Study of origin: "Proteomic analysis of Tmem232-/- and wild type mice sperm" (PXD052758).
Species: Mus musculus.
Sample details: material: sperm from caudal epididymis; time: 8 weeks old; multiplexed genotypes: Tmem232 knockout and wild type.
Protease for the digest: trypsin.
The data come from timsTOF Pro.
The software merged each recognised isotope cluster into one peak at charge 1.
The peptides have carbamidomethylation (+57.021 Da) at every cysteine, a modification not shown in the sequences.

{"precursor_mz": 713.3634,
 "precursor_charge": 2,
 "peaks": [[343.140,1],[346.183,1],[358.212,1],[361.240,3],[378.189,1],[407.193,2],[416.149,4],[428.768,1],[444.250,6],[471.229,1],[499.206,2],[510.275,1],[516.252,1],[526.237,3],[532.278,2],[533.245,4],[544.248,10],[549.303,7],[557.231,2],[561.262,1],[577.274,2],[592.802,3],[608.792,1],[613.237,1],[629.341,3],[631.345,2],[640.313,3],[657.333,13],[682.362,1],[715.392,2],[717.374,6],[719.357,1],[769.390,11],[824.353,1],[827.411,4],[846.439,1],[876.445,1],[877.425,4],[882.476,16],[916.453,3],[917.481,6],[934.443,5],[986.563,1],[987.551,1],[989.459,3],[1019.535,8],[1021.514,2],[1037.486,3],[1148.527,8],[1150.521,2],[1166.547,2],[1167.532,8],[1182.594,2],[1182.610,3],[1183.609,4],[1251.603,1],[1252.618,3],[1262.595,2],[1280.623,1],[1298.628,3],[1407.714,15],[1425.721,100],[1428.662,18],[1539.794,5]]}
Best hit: KDYHLGYGMTIK
Confidence: firm
Precursor error: +0.0 ppm
Intensity explained: 61%
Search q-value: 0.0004
Protein: Alpha-1-antitrypsin 1-6 (Serpina1f, Q9DCQ7)
Residues: 224-235
Protein's organism: Mus musculus
Specificity: one end was not made by the enzyme
Fragment ions:
361.240 → y3
407.193 → b3
510.275 → y9²⁺
526.237 → b4-H2O
532.278 → y5-NH3
533.245 → b9²⁺
544.248 → b4
549.303 → y5
629.341 → a5
640.313 → b11²⁺
657.333 → b5
769.390 → y7
877.425 → b7
882.476 → y8
934.443 → b8
1019.535 → y9
1148.527 → b10-H2O
1166.547 → b10
1182.594 → y10
1262.595 → b11-NH3
1280.623 → y11-NH3
1425.721 → prec